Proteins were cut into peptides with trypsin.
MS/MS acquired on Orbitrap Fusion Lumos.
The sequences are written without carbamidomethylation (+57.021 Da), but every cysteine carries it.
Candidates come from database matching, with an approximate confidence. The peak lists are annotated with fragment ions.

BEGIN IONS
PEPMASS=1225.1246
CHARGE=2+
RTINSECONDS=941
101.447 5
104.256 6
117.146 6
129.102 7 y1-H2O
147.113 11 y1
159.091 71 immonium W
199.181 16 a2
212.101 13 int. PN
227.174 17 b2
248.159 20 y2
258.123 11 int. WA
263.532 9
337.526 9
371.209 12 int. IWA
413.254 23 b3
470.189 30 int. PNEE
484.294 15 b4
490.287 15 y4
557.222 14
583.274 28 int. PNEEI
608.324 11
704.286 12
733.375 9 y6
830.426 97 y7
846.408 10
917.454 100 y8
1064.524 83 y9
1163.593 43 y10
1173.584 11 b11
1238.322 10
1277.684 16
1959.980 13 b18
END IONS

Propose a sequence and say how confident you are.
IIWASGCGSLQLVFSPNEEITK, 99%

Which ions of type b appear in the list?
b2, b3, b4, b11 and b18.

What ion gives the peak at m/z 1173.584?
mz=1173.584; ion=b11; description=the first 11 residues (IIWASGCGSLQ), charge 1+

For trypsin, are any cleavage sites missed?
Zero.